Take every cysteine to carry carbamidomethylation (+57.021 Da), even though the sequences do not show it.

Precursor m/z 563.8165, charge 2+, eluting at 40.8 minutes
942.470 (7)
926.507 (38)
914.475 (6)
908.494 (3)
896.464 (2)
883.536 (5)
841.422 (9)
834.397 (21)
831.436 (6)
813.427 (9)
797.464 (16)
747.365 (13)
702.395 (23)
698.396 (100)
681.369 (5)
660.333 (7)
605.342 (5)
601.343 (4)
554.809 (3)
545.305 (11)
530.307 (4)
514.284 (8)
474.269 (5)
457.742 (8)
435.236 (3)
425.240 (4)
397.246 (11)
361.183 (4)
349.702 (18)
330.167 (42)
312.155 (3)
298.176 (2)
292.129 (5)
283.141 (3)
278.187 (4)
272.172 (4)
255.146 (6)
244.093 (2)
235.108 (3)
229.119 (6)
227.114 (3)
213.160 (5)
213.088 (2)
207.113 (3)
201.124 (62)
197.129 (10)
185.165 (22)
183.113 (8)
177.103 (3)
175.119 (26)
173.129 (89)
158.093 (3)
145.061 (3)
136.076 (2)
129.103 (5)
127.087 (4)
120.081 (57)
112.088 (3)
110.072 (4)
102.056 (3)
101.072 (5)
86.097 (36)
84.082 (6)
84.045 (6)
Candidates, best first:
1) TVEVPANIQR - 99%
Modifications: none
Error: +3.7 ppm
Share of listed intensity explained: 62%
Organism: Methanococcus maripaludis
Neutral mass: 1125.618 Da
Stretches of unproven order: T1-V2, N7-Q9
Fragment assignments: Imm-E-H2O at 84.05, Imm-L/I at 86.10, Imm-Q at 101.07, Imm-E at 102.06, Imm-R-NH3 at 112.09, y(1)-NH3 at 158.09, a(2) at 173.13, y(1) at 175.12, b(2)-H2O at 183.11, internal VP at 197.13, b(2) at 201.12, internal VE at 229.12, internal PAN at 283.14, b(3)-H2O at 312.16, b(3) at 330.17, y(6)++ at 349.70, internal VEVP at 425.24, y(4) at 530.31, prec-H2O++ at 554.81, y(5) at 601.34, y(6)-NH3 at 681.37, y(6) at 698.40, y(7) at 797.46, y(8)-H2O at 908.49, y(8) at 926.51

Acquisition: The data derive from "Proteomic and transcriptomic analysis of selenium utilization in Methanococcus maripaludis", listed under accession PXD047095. The analysed material came from Methanococcus maripaludis. Sample details: strain: JJ (DSM 2067); genome: CP026606; material: cells; medium: McSe medium. The proteins had been digested by trypsin. Instrument: Q Exactive, HCD.